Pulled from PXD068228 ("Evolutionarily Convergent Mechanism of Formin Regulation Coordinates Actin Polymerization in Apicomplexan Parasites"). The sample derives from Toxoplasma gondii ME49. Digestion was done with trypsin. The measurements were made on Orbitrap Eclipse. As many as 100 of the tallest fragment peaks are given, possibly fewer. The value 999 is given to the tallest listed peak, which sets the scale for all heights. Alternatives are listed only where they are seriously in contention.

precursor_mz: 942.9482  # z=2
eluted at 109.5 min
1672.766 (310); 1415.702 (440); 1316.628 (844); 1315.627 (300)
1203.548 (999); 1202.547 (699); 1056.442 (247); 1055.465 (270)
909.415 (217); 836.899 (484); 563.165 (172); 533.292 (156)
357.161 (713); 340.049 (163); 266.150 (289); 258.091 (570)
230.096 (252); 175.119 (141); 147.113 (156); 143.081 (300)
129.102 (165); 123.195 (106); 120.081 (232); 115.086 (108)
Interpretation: AAAPC[Carbamidomethyl]VIFFDEMDSIAK, 90%
Formula: C84H129N19O26S2 | Calculated monoisotopic mass: 1883.8798 Da | Bond coverage: 6 of 16 | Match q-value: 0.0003 | Organism: Toxoplasma gondii | Measured neutral mass: 1883.882 Da
Fragment ions: 147.11 = y1; 533.29 = y5; 1055.47 = y9; 1202.55 = y10; 1315.63 = y11; 143.08 = b2; 129.10 = y1-H2O; 1203.55 = b11-H2O; 115.09 = a2; 357.16 = int(PC[Carbamidomethyl]V); 120.08 = F immonium